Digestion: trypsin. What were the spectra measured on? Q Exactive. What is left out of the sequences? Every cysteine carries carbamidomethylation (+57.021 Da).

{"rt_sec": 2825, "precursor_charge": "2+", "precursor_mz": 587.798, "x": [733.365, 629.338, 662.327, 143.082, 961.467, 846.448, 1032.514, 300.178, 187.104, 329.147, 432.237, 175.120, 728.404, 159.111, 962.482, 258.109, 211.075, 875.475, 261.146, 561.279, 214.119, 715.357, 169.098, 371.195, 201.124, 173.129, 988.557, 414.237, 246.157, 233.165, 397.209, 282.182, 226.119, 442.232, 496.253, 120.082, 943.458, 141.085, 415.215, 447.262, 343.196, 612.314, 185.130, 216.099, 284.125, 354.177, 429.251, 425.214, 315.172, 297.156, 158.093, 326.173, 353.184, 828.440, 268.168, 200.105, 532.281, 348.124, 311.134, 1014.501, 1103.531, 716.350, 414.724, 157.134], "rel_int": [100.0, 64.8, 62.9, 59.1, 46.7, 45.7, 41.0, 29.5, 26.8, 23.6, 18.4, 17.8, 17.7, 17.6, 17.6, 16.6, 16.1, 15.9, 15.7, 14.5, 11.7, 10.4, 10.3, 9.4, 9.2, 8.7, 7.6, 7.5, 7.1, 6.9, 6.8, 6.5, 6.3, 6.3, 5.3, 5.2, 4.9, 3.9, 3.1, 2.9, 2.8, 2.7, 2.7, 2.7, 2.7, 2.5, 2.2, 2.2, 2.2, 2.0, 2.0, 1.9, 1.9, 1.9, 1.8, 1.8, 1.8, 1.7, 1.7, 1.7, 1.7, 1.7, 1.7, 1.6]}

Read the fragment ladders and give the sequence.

The precursor ion at m/z 587.798 carries charge 2+, so its neutral mass is 1173.581 Da.

y series (read from the C-terminus; start 19.018, water plus a proton):
y1 175.120: +156.102 = R
y2 246.157: +71.037 = A
y3 432.237: +186.080 = W
y4 561.279: +129.042 = E
y5 662.327: +101.048 = T
y6 733.365: +71.038 = A
y7 846.448: +113.083 = L/I
y? 1032.514: +186.066 = a gap consistent with W, or A + D, or E + G
Taking the last y ion from MH+ leaves 142.07 = a mass that would fit A + A

The b ladder begins at 1.007 (a proton) and is read from the N-terminus:
b2 143.082: +142.075 = a mass that would fit A + A
b3 214.119: +71.037 = A
b4 329.147: +115.028 = D
b5 442.232: +113.085 = L/I

Sequence with mass gaps: <gap 142.075>ADLATEWAR. Mass does not tell L from I, so L stands for either.

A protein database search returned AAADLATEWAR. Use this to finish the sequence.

Gap 142.075 -> AA (142.074)
Calculated mass 1173.578 Da; observed 1173.581 Da.

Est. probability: 99%
Ion assignments:
143.08 → b2
157.13 → internal-LA-CO
158.09 → y1-NH3
175.12 → y1
185.13 → internal-LA
214.12 → b3
246.16 → y2
258.11 → internal-AAD
311.13 → b4-H2O
329.15 → b4
371.20 → internal-AADL
414.24 → a5
414.72 → y7-H2O^2
432.24 → y3
442.23 → b5
561.28 → y4
662.33 → y5
715.36 → y6-H2O
733.37 → y6
828.44 → y7-H2O
846.45 → y7
943.46 → y8-H2O
1014.50 → y9-H2O
1032.51 → y9
Likely co-fragmented peptide: SVLFVPAANTR (2+, m/z 587.83): b4 447.26, y6 629.34, y7 728.40, y8 875.48, y9 988.56